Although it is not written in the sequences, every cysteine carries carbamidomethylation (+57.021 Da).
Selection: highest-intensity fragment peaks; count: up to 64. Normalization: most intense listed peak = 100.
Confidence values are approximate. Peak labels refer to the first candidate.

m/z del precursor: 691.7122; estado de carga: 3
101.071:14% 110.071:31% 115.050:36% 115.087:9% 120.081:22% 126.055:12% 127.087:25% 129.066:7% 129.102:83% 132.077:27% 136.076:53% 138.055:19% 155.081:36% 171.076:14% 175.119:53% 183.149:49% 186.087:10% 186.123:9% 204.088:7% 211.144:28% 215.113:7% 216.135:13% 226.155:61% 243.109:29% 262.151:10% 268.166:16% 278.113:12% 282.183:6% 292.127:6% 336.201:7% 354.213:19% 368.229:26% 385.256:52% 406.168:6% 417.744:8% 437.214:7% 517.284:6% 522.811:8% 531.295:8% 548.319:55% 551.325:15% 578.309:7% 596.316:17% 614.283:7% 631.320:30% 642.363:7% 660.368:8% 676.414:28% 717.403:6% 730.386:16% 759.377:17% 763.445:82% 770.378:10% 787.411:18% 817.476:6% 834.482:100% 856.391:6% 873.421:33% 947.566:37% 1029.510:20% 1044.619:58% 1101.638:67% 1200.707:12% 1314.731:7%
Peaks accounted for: y1+ at 175.119, y3+ at 385.256, y4+ at 548.319, y5+ at 676.414, y6+ at 763.445, y7+ at 834.482, y7++ at 417.744, y8+ at 947.566, y9+ at 1044.619, y9++ at 522.811, y10+ at 1101.638, y10++ at 551.325, y11+ at 1200.707, b2+ at 115.050, b3+ at 243.109, b6+ at 596.316, b7+ at 759.377, b8+ at 873.421, b8++ at 437.214, b10+ at 1029.510, y3-NH3+ at 368.229, y4-NH3+ at 531.295, b6-H2O+ at 578.309, b8-NH3+ at 856.391, a3+ at 215.113, internal-GP-CO at 127.087, internal-GP at 155.081, internal-PL-CO at 183.149, internal-GQ at 186.087, internal-PL at 211.144, internal-SK at 216.135, internal-PK at 226.155, internal-GPL at 268.166, internal-YN at 278.113, internal-PLA at 282.183, internal-QY at 292.127, internal-QPK at 354.213, internal-QYN at 406.168, internal-PKQYN at 631.320, internal-PLASKY at 660.368, internal-PKQYNV at 730.386, Imm-Q at 101.071, Imm-Y at 136.076
Proposed peptide: GGQPKQYNVGPLASKYPLR
ID confidence: 0.99
Competing matches: n/a
Modified residues: none; Chemical formula: C94H149N27O26; Explained intensity: 79%; Bonds covered: 14 of 18; From protein: Fibronectin (Fn1, P11276); Stretches of unproven order: P4-Q6, P17-L18

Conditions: Organism of origin: Mus musculus. Tissue proteins digested, glycopeptides enriched and desialylated (sialidase), optionally fractionated on ODS; analysed on monolithic column nanoLC with LTQ Orbitrap Velos, data-dependent HCD. Conditions of this sample: material: stomach. The proteins had been digested by trypsin. Instrument = LTQ Orbitrap Velos.